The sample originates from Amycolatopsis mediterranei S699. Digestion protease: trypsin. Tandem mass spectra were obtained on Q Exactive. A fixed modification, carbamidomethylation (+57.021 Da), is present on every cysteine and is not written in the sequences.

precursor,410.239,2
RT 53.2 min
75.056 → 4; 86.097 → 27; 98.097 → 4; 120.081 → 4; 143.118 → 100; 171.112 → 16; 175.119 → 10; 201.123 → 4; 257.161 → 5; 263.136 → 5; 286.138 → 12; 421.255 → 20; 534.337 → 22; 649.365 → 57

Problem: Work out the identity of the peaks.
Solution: y1 +R (175.119); y3 +FV (421.255); y4 +L (534.337); y5 +D (649.365); b2 +GI (171.112); b3 +D (286.138); y2-NH3 (257.161); a2 (143.118); imm(L/I) (86.097); imm(F) (120.081)

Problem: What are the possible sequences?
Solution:
#1 GIDLFVR 99%

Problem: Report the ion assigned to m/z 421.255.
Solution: The peak at m/z 421.255 comes from y3, that is, the last 3 residues (FVR), charge 1+.